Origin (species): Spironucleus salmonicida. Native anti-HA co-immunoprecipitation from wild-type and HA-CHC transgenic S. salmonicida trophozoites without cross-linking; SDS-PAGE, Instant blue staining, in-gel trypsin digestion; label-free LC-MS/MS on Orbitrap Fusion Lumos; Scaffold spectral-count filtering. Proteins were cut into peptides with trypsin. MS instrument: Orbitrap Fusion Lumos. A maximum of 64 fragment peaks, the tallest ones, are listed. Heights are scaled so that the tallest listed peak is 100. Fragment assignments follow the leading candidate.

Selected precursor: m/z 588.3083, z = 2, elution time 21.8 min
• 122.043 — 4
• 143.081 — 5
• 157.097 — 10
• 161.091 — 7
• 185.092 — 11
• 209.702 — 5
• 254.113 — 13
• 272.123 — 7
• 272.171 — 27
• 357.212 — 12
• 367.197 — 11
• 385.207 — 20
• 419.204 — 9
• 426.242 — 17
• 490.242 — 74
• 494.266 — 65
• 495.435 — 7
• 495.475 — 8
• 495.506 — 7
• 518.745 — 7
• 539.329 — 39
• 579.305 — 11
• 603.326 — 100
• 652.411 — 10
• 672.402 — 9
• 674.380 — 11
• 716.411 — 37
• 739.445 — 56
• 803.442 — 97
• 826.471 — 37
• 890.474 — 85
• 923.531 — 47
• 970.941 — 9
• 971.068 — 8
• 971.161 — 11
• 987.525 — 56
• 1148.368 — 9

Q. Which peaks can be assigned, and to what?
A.
  157.097 int(PS-CO)
  161.091 a2
  185.092 int(PS)
  254.113 int(PSS-H2O)
  272.123 int(PSS)
  272.171 y2
  385.207 int(PSSI)
  419.204 y3
  426.242 y4-CH4SO
  490.242 y4
  494.266 y9^2+
  539.329 y5-CH4SO
  579.305 prec-H2O^2+
  603.326 y5
  652.411 y6-CH4SO
  716.411 y6
  739.445 y7-CH4SO
  803.442 y7
  826.471 y8-CH4SO
  890.474 y8
  923.531 y9-CH4SO
  987.525 y9

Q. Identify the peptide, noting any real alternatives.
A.
  STPSSILAM[Oxidation]PR (prob. 0.99)

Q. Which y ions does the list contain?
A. y2, y3, y4, y5, y6, y7, y8 and y9.

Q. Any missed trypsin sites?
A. No missed cleavages.